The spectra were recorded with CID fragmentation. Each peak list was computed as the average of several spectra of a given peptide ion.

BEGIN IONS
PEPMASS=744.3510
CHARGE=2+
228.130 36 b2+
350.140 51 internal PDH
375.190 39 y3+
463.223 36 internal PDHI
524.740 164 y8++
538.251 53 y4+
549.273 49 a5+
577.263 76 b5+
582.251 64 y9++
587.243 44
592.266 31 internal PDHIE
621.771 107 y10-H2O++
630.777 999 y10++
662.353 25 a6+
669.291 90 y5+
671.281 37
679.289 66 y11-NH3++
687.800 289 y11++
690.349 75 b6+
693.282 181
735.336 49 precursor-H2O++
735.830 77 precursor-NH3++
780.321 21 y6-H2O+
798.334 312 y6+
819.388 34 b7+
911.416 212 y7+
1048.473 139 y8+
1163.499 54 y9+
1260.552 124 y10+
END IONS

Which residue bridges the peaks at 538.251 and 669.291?
The observed gap, 131.040, agrees with the residue mass of methionine (M), 131.040.

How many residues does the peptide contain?
Peptide length = 12 residues.

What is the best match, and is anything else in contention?
INPDHIEMYAER (0.99)

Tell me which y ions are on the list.
y3, y4, y5, y6, y7, y8, y9, y10 and y11.

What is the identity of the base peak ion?
The peak at m/z 630.777 is the ion y10++, which here means the last 10 residues (PDHIEMYAER), charge 2+.

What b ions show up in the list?
b2, b5, b6 and b7.